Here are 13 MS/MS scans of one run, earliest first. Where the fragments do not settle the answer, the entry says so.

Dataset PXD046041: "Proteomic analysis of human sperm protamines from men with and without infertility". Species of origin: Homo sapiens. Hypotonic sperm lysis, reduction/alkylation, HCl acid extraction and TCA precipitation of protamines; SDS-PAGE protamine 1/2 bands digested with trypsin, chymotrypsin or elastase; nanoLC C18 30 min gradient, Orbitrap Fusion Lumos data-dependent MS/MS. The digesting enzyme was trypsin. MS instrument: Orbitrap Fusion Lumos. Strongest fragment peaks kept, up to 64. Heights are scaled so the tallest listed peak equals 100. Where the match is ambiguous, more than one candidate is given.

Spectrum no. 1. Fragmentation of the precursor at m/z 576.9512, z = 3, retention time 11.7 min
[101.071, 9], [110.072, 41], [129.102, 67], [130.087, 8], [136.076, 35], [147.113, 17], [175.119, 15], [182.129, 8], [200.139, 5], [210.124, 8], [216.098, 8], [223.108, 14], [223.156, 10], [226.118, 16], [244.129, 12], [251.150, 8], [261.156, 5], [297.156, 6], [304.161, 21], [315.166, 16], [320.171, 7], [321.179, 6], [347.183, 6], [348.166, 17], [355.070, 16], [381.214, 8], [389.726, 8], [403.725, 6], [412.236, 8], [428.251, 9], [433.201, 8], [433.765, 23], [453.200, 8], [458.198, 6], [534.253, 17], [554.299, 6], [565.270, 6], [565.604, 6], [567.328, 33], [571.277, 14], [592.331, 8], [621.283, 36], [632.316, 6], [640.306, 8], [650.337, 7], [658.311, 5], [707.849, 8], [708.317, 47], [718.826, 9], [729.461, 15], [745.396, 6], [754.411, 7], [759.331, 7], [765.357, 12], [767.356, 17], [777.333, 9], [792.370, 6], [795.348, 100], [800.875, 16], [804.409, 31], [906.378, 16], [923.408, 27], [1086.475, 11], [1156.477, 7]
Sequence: KAN[Deamidated]KISYQSSSTEER [98%]
PTMs: deamidation on N3; Bond coverage: 12 of 14; Precursor neutral mass: 1727.832 Da; Residues whose order the peaks leave open: K4-S6
Ion assignments:
Imm-Q: 101.07
Imm-Y: 136.08
y1: 175.12
b2-H2O: 182.13
b2: 200.14
internal QS: 216.10
internal N[Deamidated]K: 244.13
b3-H2O: 297.16
y2: 304.16
b3: 315.17
b7++: 403.73
internal AN[Deamidated]KI: 428.25
y3: 433.20
y8-H2O++: 453.20
y4: 534.25
p-NH3+++: 571.28
y5: 621.28
b12-NH3++: 640.31
y12++: 707.85
y6: 708.32
y13++: 765.36
y7-H2O: 777.33
y14-NH3++: 792.37
y7: 795.35
y14++: 800.88
y8-NH3: 906.38
y8: 923.41
y9: 1086.48
y10-NH3: 1156.48

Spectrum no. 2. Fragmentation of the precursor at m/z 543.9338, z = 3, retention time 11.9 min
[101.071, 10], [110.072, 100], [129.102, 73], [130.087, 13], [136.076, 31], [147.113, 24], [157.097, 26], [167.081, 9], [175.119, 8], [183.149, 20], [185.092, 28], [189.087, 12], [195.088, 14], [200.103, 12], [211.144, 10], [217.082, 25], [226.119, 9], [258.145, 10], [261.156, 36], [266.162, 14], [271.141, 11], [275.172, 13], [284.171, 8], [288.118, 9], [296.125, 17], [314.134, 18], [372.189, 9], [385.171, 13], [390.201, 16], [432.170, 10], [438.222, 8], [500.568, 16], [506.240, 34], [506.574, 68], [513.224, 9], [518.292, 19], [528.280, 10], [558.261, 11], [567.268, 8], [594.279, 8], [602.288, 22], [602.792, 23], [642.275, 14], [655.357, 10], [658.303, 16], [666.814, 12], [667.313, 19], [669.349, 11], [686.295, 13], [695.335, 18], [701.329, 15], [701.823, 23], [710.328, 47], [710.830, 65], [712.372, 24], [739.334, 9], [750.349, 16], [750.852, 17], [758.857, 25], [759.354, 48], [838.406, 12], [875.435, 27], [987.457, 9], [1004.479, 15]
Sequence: IPSQAQ[Deamidated]EYGHKENK [65%]; IPSQ[Deamidated]AQEYGHKENK [30%]
Same sequence; the site is what is uncertain.
Precursor neutral mass: 1628.780 Da
Ion assignments for the leading candidate:
Imm-Q: 101.07
Imm-H: 110.07
y1-H2O: 129.10
y1-NH3: 130.09
Imm-Y: 136.08
y1: 147.11
internal PS-CO: 157.10
internal PS-H2O: 167.08
a2: 183.15
internal PS: 185.09
internal GH: 195.09
internal QA: 200.10
b2: 211.14
internal KE: 258.15
y2: 261.16
internal HK: 266.16
y3-H2O: 372.19
y3: 390.20
y7++: 438.22
y13+++: 506.24
y4: 518.29
y9-H2O++: 558.26
y9++: 567.27
y10-NH3++: 594.28
y10++: 602.79
internal PSQAQ[Deamidated]E: 642.28
y5: 655.36
y11-NH3++: 658.30
y11++: 666.81
y11++ isotope: 667.31
y12-H2O++: 701.33
y12-NH3++: 701.82
y12++: 710.33
y12++ isotope: 710.83
y6: 712.37
y13-NH3++: 750.35
y13-NH3++ isotope: 750.85
y13++: 758.86
y7: 875.44
y8-NH3: 987.46
y8: 1004.48

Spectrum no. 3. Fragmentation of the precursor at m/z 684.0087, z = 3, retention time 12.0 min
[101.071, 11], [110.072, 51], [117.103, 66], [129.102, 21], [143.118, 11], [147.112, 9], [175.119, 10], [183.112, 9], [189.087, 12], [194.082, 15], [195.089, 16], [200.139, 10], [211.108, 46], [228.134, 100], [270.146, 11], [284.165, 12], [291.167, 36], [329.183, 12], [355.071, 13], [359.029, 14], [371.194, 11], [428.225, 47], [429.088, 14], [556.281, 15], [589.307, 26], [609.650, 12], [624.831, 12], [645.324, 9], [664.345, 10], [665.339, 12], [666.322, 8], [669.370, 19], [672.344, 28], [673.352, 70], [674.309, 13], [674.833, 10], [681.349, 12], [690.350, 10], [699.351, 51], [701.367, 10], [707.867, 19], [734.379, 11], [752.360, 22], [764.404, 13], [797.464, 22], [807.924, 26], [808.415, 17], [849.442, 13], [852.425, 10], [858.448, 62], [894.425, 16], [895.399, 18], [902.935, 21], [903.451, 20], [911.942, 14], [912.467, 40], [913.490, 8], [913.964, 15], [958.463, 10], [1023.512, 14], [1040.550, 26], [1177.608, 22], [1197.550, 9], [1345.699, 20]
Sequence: not identified
Precursor neutral mass: 2049.004 Da

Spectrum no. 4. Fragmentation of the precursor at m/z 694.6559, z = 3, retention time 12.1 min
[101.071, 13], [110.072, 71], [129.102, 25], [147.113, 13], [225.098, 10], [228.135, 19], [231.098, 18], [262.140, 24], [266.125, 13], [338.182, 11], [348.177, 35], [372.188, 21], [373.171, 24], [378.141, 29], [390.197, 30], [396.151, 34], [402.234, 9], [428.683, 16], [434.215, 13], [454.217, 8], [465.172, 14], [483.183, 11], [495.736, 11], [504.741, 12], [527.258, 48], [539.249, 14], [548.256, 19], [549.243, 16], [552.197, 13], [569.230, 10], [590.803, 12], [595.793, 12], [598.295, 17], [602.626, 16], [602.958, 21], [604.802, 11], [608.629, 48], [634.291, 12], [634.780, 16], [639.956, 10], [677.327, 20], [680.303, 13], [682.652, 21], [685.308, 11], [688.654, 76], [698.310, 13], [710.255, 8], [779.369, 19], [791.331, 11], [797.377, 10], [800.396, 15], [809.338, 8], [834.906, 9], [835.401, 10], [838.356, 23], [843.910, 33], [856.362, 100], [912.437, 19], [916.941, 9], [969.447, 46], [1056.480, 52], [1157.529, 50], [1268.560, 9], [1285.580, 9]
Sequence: no peptide assigned
Precursor neutral mass: 2080.946 Da

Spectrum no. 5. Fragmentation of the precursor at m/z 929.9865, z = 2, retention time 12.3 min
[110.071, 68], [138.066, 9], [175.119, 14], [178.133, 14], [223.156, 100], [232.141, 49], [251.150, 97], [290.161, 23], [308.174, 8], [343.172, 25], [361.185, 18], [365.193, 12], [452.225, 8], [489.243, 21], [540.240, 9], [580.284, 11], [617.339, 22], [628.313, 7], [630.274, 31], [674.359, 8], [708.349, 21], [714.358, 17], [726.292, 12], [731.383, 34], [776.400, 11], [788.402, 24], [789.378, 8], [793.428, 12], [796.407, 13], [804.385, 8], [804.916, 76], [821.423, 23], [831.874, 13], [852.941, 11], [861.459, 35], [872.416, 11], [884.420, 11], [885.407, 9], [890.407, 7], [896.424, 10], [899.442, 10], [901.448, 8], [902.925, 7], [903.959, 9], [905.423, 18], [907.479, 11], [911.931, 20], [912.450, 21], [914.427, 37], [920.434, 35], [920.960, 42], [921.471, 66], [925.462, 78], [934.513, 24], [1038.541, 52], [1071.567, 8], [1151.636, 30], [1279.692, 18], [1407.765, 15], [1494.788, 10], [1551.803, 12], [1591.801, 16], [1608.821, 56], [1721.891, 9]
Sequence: HLGGSQQLLHNK[Carbamidomethyl]QEGR [35%]; HLGGSQQLLH[Carbamidomethyl]NKQEGR [35%]
Same sequence; the site is what is uncertain.
Precursor neutral mass: 1857.958 Da
Ion assignments for the leading candidate:
Imm-H: 110.07
y1: 175.12
a2: 223.16
y2: 232.14
b2: 251.15
b3-H2O: 290.16
b3: 308.17
y3-H2O: 343.17
y3: 361.19
b4: 365.19
b5: 452.23
y4: 489.24
b6: 580.28
y5: 674.36
b7: 708.35
y13++: 776.40
y6: 788.40
a8: 793.43
y14-NH3++: 796.41
y14++: 804.92
b8: 821.42
y15-NH3++: 852.94
y15++: 861.46
p-NH3++: 921.47
y7: 925.46
b9: 934.51
y8: 1038.54
b10: 1071.57
y9: 1151.64
y10: 1279.69
y11: 1407.77
y12: 1494.79
y13: 1551.80
y14-NH3: 1591.80
y14: 1608.82
y15: 1721.89

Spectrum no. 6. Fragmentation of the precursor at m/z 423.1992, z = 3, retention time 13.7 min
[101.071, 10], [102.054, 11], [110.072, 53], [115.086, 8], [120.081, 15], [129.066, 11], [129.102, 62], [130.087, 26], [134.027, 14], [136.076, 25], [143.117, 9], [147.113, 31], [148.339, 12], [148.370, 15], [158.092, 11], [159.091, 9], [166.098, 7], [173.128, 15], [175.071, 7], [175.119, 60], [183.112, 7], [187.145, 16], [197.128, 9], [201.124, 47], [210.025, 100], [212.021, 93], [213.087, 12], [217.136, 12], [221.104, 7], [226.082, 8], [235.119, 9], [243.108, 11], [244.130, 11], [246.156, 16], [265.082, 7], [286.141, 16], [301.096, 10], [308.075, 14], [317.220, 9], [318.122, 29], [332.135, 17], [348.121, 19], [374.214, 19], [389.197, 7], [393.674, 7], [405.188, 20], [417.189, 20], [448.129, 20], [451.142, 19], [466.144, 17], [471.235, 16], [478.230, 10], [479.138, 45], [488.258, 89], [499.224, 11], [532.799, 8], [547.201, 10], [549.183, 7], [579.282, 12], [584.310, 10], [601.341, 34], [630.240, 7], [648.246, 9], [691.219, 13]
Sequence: C[Carbamidomethyl]M[Oxidation]GTVTLNQAR isolated at M+1 [90%]
PTMs: carbamidomethylation on C1 and oxidation on M2; Bond coverage: 7 of 10; Precursor neutral mass: 1266.576 Da (M+1 peak); Residues whose order the peaks leave open: C1-M2, G3-T4, V5-T6
Ion assignments:
Imm-Q: 101.07
y1-NH3: 158.09
y1: 175.12
y2: 246.16
b3-CH4SO: 301.10
b2: 308.08
y3: 374.21
p-NH3+++: 417.19
b4-H2O: 448.13
b4: 466.14
y4-NH3: 471.24
y4: 488.26
b5-H2O: 547.20
y5-NH3: 584.31
y5: 601.34
b6-H2O: 648.25

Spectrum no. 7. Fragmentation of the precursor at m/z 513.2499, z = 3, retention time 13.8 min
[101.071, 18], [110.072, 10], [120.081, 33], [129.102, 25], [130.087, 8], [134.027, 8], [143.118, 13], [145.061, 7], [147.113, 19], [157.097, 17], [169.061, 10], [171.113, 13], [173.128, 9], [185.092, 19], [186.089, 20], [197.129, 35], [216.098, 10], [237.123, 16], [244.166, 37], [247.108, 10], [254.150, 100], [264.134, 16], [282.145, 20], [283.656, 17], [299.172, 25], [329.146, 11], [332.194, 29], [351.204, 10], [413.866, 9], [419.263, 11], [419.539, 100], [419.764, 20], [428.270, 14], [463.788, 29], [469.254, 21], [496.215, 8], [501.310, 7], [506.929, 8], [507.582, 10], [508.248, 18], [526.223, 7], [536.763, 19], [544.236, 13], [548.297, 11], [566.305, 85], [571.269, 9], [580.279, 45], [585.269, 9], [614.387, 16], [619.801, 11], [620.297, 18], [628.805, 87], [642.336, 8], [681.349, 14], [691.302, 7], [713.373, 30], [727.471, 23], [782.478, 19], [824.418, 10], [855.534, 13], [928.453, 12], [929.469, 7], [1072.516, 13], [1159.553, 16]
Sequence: GQ[Ammonia-loss]LPSGSSQFPHGQK [55%]
Precursor neutral mass: 1536.728 Da
Ion assignments:
Imm-Q: 101.07
Imm-H: 110.07
Imm-F: 120.08
y1-H2O: 129.10
y1-NH3: 130.09
internal SG: 145.06
y1: 147.11
internal PS-CO: 157.10
b2: 169.06
internal PS: 185.09
internal GQ: 186.09
internal SQ: 216.10
a3: 254.15
b3-H2O: 264.13
b3: 282.15
y5++: 283.66
internal PSGS: 329.15
y3: 332.19
y12+++: 419.54
y4: 469.25
y9++: 508.25
y10++: 536.76
internal PSGSSQ: 544.24
y5: 566.31
y11-H2O++: 571.27
y11++: 580.28
y12-H2O++: 619.80
y12-NH3++: 620.30
y12++: 628.81
y6: 713.37
y10: 1072.52
y11: 1159.55

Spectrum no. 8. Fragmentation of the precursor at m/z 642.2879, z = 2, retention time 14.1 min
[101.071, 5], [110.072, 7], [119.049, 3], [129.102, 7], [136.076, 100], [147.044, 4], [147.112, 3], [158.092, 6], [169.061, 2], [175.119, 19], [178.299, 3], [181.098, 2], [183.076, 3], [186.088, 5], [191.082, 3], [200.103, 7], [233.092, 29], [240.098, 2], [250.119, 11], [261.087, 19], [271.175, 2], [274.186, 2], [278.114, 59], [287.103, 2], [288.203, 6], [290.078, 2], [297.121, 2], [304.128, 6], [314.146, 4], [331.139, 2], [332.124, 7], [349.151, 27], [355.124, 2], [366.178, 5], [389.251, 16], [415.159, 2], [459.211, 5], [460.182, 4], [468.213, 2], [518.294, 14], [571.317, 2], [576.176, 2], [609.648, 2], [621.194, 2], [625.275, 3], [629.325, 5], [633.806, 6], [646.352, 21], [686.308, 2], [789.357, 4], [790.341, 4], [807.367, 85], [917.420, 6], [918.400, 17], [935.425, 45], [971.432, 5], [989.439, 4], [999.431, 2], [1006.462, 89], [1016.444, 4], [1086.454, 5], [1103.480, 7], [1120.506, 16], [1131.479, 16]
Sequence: YNAQC[Carbamidomethyl]Q[Deamidated]ETIR [98%]
PTMs: carbamidomethylation on C5 and deamidation on Q6; Bond coverage: 8 of 9; Precursor neutral mass: 1282.561 Da; Residues whose order the peaks leave open: C5-Q6
Ion assignments:
Imm-Q: 101.07
Imm-Y: 136.08
y1-NH3: 158.09
y1: 175.12
internal NA: 186.09
internal AQ: 200.10
a2: 250.12
b2-NH3: 261.09
y2-NH3: 271.18
b2: 278.11
y2: 288.20
internal C[Carbamidomethyl]Q[Deamidated]: 290.08
internal NAQ: 314.15
b3-H2O: 331.14
b3-NH3: 332.12
b3: 349.15
y3: 389.25
y7-H2O++: 459.21
b4-NH3: 460.18
y7++: 468.21
y4: 518.29
y5-H2O: 629.33
y6-H2O: 789.36
y6-NH3: 790.34
y6: 807.37
y7-H2O: 917.42
y7-NH3: 918.40
y7: 935.43
y8-NH3: 989.44
y8: 1006.46
y9-NH3: 1103.48
y9: 1120.51

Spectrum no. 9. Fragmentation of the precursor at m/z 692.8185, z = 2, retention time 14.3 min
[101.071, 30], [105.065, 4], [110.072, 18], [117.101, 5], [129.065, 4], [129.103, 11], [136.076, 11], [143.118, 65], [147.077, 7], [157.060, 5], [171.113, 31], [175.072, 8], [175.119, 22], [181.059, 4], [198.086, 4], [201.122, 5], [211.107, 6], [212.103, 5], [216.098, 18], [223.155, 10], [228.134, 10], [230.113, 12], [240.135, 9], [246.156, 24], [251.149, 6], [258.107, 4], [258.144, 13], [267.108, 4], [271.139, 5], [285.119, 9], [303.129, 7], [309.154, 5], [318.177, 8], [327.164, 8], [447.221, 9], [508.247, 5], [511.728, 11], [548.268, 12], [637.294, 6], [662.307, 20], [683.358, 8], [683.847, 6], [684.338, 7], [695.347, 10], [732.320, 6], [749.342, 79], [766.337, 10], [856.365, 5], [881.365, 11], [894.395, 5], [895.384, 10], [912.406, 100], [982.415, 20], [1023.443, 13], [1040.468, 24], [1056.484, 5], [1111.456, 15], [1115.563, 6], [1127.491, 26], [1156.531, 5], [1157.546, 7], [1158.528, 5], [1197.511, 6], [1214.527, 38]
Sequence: GISSQYSNTEE[Methyl]R [85%]; GISSQYSNTE[Methyl]ER [5%]
Same sequence; the site is what is uncertain.
PTMs: methylation on E11; Bond coverage: 10 of 11; Precursor neutral mass: 1383.622 Da; Residues whose order the peaks leave open: G1-I2
Ion assignments for the leading candidate:
Imm-Q: 101.07
Imm-Y: 136.08
a2: 143.12
internal SS-CO: 147.08
internal SS-H2O: 157.06
b2: 171.11
internal SS: 175.07
y1: 175.12
internal SQ-H2O: 198.09
internal IS: 201.12
internal SQ: 216.10
b3-H2O: 240.14
b3: 258.14
internal SSQ-H2O: 285.12
internal SSQ: 303.13
y2: 318.18
b4-H2O: 327.16
y3: 447.22
y8-H2O++: 511.73
y4: 548.27
y5: 662.31
y6-NH3: 732.32
y6: 749.34
y7-H2O: 894.40
y7-NH3: 895.38
y7: 912.41
y8-NH3: 1023.44
y8: 1040.47
y9: 1127.49
y10-NH3: 1197.51
y10: 1214.53

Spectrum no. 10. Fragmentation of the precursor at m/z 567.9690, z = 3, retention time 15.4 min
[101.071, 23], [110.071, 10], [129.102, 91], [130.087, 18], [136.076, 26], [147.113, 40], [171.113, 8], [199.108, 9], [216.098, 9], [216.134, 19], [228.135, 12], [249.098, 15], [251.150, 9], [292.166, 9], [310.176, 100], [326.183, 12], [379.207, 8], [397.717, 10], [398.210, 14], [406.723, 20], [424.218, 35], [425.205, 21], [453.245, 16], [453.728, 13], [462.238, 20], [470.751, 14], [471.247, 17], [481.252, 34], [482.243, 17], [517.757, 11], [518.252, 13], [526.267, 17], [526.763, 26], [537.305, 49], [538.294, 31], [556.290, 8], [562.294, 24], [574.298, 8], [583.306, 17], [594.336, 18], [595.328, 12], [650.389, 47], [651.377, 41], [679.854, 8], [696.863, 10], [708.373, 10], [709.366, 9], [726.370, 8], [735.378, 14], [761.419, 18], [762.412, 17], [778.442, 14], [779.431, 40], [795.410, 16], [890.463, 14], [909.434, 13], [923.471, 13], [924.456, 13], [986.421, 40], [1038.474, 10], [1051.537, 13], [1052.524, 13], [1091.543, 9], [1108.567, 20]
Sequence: SKQHLGGSQQ[Deamidated]LLNYK [95%]
PTMs: deamidation on Q10; Bond coverage: 13 of 14; Precursor neutral mass: 1700.885 Da; Residues whose order the peaks leave open: S1-K2
Ion assignments:
Imm-Q: 101.07
Imm-H: 110.07
y1-H2O: 129.10
y1-NH3: 130.09
Imm-Y: 136.08
y1: 147.11
internal LG: 171.11
b2-NH3: 199.11
internal SQ: 216.10
b2: 216.13
internal LN: 228.14
internal HL: 251.15
y2-H2O: 292.17
y2: 310.18
b6++: 326.18
internal QHL: 379.21
b8++: 398.21
y3: 424.22
b9-NH3++: 453.73
b9++: 462.24
b4: 481.25
b10-H2O++: 517.76
b10-NH3++: 518.25
y9++: 526.27
b10++: 526.76
y4: 537.31
p-NH3+++: 562.29
b11-H2O++: 574.30
b11++: 583.31
b5: 594.34
y5: 650.39
y12++: 679.85
b13++: 696.86
b7: 708.37
y13-NH3++: 735.38
y6-NH3: 762.41
y6: 779.43
b8: 795.41
y7-NH3: 890.46
b9: 923.47
y9: 1051.54
b10: 1052.52
y10-NH3: 1091.54
y10: 1108.57

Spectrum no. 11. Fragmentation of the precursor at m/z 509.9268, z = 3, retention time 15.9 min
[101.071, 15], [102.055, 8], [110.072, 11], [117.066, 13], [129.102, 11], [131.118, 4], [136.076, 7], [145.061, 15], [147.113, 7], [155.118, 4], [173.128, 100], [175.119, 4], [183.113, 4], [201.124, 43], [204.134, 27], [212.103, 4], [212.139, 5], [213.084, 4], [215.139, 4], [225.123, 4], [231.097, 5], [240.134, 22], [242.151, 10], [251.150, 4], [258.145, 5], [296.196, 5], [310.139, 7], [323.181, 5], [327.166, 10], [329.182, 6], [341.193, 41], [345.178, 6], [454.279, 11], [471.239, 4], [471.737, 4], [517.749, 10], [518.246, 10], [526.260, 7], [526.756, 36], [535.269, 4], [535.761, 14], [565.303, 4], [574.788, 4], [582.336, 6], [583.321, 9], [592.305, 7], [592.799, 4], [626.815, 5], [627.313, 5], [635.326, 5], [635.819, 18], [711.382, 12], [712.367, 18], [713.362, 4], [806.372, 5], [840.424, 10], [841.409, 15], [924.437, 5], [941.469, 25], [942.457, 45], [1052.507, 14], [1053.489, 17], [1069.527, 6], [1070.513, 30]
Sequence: GSISIQTEEQ[Deamidated]IHGK [90%]; GSISIQ[Deamidated]TEEQIHGK [5%]
Same sequence; the site is what is uncertain.
PTMs: deamidation on Q10; Bond coverage: 12 of 13; Precursor neutral mass: 1526.759 Da; Residues whose order the peaks leave open: G1-S2
Ion assignments for the leading candidate:
Imm-Q: 101.07
Imm-E: 102.06
Imm-H: 110.07
a2: 117.07
y1-H2O: 129.10
b2: 145.06
y1: 147.11
internal SI-CO: 173.13
internal SI-H2O: 183.11
internal SI: 201.12
y2: 204.13
internal TE: 231.10
b3-H2O: 240.13
internal IQ: 242.15
internal IH: 251.15
b3: 258.15
y3-H2O: 323.18
b4-H2O: 327.17
internal SIQ: 329.18
y3: 341.19
b4: 345.18
y4: 454.28
y8++: 471.74
y9-H2O++: 526.76
y9++: 535.76
y5: 583.32
y10++: 592.31
y11-H2O++: 626.82
y11-NH3++: 627.31
y11++: 635.82
y6: 712.37
y7: 841.41
y8-H2O: 924.44
y8: 942.46
y9-H2O: 1052.51
y9-NH3: 1053.49
y9: 1070.51

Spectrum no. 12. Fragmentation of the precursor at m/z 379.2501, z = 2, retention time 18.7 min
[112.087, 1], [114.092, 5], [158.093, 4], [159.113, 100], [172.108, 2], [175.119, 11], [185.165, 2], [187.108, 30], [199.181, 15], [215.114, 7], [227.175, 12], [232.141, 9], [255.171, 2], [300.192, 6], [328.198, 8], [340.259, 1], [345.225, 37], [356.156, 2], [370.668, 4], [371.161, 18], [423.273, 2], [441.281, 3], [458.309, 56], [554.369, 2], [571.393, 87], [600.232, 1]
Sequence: SVILLGR [99%]
PTMs: none; Bond coverage: 5 of 6; Precursor neutral mass: 756.486 Da; Residues whose order the peaks leave open: S1-V2
Ion assignments:
Imm-R-NH3: 112.09
y1-NH3: 158.09
a2: 159.11
y1: 175.12
b2: 187.11
internal IL-CO: 199.18
y2-NH3: 215.11
internal IL: 227.18
y2: 232.14
b3: 300.19
y3-NH3: 328.20
internal ILL: 340.26
y3: 345.23
y4-NH3: 441.28
y4: 458.31
y5-NH3: 554.37
y5: 571.39

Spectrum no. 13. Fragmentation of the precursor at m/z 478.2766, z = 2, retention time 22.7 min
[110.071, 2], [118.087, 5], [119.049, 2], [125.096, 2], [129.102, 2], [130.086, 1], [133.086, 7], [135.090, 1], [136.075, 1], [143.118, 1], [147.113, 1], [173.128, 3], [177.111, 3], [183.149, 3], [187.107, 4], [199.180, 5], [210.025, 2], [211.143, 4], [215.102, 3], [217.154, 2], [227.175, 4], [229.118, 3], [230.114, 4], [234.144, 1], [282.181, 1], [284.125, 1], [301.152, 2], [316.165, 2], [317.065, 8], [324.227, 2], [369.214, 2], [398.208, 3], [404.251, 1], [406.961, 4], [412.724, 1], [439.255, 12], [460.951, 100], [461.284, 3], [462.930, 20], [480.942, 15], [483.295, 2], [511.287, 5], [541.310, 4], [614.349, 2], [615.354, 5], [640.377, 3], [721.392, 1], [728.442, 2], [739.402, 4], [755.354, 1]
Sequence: TGAAPIIDVV [90%]
PTMs: none; Bond coverage: 6 of 9; Precursor neutral mass: 954.539 Da; Residues whose order the peaks leave open: T1-A3, I7-D8
Ion assignments:
y1: 118.09
y2: 217.15
b3: 230.11
b4: 301.15
b5: 398.21
a6: 483.30
b6: 511.29
b8-H2O: 721.39
b8: 739.40